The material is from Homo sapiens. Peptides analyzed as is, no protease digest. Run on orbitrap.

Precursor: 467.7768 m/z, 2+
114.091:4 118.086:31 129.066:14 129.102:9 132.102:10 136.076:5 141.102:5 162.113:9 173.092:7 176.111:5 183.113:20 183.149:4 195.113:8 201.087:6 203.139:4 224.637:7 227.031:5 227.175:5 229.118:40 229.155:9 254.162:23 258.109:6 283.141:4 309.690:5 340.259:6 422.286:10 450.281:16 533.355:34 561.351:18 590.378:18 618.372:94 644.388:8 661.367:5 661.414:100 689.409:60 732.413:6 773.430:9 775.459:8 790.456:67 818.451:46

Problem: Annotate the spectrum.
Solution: y1 +L 132.10, y2 +A 203.14, b2 +RP 254.16, b4 +PV 450.28, b6 +PA 618.37, b6²⁺ 309.69, b7 +N 732.41, y1-H2O 114.09, a4 422.29, a6 590.38, internal-PAN 283.14

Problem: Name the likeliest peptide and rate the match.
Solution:
1. RPPVPANAL (0.99)